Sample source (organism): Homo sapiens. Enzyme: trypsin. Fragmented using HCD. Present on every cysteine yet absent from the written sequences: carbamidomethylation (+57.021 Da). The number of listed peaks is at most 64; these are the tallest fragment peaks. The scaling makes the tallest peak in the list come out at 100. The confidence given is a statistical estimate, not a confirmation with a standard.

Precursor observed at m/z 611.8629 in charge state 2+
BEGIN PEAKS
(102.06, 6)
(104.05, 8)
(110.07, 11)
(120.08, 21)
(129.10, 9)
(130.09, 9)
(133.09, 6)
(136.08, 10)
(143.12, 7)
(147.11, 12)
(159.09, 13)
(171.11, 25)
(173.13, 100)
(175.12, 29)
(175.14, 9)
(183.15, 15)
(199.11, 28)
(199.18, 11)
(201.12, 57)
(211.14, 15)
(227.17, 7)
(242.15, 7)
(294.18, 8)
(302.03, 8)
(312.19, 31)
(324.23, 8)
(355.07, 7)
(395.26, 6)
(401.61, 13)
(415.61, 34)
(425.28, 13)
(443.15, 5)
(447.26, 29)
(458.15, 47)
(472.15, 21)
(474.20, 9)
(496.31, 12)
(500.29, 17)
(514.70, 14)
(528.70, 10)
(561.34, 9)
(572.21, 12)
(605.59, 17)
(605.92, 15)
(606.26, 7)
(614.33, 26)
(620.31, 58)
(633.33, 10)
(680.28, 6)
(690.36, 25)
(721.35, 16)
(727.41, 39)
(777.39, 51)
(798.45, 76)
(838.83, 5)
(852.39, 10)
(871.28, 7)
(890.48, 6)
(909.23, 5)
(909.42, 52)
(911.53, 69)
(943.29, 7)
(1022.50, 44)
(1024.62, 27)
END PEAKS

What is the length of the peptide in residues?
Its length is 11 residues.

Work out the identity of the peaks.
  175.12 y1 +R
  500.29 y4 +PID
  614.33 y5 +N
  727.41 y6 +I
  798.45 y7 +A
  911.53 y8 +L
  1024.62 y9 +I
  561.34 y10^2 +P
  199.11 b2 +TP
  312.19 b3 +I
  425.28 b4 +L
  496.31 b5 +A
  294.18 b3-H2O
  171.11 a2
  324.23 PIL internal
  395.26 PILA internal

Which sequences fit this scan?
1. TPILAINPIDR (very high)

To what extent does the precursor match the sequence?
Calc. m/z 611.8613, error +2.6 ppm.

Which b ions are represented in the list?
b2, b3, b4 and b5.

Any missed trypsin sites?
No missed cleavages.

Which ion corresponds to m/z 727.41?
Ion: y6. m/z: 727.41. Corresponds to the last 6 residues (INPIDR), charge 1+.